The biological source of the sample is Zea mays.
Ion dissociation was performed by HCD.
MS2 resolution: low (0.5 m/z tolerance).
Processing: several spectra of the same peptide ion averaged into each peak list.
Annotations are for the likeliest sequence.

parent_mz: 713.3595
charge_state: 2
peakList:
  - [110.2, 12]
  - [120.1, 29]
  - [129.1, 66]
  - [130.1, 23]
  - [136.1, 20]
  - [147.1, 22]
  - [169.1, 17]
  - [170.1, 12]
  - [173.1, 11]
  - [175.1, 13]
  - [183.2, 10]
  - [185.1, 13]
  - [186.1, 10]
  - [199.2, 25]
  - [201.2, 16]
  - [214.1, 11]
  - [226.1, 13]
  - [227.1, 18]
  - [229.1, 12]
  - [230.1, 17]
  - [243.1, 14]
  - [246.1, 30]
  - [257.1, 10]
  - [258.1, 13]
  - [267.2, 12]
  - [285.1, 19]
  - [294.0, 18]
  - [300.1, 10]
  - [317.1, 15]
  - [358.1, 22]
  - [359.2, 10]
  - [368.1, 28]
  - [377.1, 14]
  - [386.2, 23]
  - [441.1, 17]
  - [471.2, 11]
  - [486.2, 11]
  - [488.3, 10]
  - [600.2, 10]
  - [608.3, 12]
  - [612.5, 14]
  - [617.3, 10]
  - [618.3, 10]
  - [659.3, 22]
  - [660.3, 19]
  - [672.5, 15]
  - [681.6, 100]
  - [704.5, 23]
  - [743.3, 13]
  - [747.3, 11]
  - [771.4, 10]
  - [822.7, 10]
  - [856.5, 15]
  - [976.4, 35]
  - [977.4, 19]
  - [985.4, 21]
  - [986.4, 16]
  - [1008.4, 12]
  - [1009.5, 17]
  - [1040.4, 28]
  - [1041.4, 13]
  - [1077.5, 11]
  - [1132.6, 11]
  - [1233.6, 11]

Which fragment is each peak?
147.1 = y1 +K; 294.0 = y2 +M[Oxidation]; 441.1 = y3 +F; 1040.4 = y8; 186.1 = b2 +KG; 285.1 = b3 +V; 386.2 = b4 +T; 743.3 = b7 +PEM; 856.5 = b8 +L; 985.4 = b9 +E; 1132.6 = b10 +F; 129.1 = y1-18; 169.1 = b2-17; 267.2 = b3-18; 368.1 = b4-18; 257.1 = a3; 358.1 = a4; 704.5 = prec-18^2; 120.1 = imm. F; 986.4 = b9 13C; 1041.4 = y8 13C

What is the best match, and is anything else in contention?
KGVTPEMLEFM[Oxidation]K
Confidence: very high, 99%
Also possible: none

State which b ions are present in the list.
b2, b3, b4, b7, b8, b9 and b10.